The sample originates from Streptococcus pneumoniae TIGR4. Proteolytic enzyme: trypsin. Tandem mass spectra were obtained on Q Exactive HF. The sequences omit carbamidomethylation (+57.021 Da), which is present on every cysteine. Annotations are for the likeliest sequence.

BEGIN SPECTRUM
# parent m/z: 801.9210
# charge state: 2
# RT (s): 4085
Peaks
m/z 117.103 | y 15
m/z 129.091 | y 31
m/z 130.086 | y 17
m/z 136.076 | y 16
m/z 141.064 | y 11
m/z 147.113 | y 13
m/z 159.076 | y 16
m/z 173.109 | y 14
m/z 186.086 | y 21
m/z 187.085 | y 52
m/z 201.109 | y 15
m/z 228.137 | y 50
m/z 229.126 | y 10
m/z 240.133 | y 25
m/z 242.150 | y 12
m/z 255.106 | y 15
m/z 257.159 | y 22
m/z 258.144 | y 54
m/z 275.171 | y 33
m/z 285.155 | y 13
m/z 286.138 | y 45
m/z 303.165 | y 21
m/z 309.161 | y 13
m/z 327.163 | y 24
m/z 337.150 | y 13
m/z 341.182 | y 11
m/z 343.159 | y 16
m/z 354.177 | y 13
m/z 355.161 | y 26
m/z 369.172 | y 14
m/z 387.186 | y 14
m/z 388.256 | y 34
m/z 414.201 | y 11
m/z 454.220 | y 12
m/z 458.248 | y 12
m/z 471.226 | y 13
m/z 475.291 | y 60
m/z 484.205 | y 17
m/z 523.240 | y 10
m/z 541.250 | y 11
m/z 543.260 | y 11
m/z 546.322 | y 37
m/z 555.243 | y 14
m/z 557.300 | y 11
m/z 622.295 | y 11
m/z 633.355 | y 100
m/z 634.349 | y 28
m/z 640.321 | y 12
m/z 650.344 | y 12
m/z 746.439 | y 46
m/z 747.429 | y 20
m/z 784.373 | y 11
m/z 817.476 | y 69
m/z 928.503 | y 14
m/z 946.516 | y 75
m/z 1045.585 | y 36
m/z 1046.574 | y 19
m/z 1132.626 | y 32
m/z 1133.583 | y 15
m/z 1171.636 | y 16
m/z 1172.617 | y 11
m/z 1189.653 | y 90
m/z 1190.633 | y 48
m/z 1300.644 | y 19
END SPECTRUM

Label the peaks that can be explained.
y1 (147.113) | y2 (275.171) | y3 (388.256) | y4 (475.291) | y5 (546.322) | y6 (633.355) | y7 (746.439) | y8 (817.476) | y9 (946.516) | y10 (1045.585) | y11 (1132.626) | y12 (1189.653) | b3 (286.138) | b4 (414.201) | b5 (471.226) | y1-NH3 (130.086) | y2-H2O (257.159) | y9-H2O (928.503) | y12-H2O (1171.636) | y12-NH3 (1172.617) | y13-H2O++ (650.344) | a2 (159.076) | a3 (258.144) | internal QG (186.086) | internal LQ (242.150) | internal VQG (285.155) | internal DVQ (343.159) | internal SVEA (387.186)

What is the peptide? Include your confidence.
ADVQGSVEALSASLQK - confident

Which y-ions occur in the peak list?
y1, y2, y3, y4, y5, y6, y7, y8, y9, y10, y11 and y12.